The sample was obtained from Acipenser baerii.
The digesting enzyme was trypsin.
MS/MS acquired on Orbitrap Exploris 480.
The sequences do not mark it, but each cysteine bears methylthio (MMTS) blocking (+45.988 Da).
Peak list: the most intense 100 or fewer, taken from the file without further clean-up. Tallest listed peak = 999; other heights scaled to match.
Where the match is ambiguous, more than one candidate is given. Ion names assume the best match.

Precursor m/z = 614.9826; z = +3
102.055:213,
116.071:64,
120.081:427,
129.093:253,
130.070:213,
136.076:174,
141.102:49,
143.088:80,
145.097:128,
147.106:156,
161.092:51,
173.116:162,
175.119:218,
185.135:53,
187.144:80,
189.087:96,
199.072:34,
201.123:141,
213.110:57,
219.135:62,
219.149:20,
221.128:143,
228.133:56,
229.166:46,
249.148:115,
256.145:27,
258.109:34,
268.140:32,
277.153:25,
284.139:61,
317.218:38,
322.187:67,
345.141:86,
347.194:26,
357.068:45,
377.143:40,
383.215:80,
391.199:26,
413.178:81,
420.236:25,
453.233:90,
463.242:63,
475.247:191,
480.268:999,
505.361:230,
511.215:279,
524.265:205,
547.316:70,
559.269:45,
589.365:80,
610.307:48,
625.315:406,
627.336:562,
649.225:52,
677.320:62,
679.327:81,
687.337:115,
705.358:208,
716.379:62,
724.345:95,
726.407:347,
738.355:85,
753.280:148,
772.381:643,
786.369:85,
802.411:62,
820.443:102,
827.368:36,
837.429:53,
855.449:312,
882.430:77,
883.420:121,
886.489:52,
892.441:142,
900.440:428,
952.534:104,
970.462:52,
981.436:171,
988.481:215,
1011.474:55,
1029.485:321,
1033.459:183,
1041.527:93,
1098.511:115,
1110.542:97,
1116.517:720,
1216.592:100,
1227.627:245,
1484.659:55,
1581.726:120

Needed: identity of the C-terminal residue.
It is arginine (R).

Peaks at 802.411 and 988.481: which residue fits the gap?
The separation is 186.070, consistent with tryptophan (W) at residue mass 186.079.

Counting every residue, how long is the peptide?
It contains 15 residues.

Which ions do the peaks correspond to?
175.119 = y1 +R, 383.215 = y3 +AH, 480.268 = y4 +P, 627.336 = y5 +F, 726.407 = y6 +V, 855.449 = y7 +E, 1041.527 = y8 +W, 391.199 = b3 +KFD, 705.358 = b6 +LNS, 802.411 = b7 +P, 988.481 = b8 +W, 559.269 = b9++ +E, 1216.592 = b10 +V, 463.242 = y4-NH3, 610.307 = y5-NH3, 837.429 = y7-H2O, 102.055 = imm E, 120.081 = imm F

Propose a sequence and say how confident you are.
{"KFDLNSPWEVFPAHR": "99%"}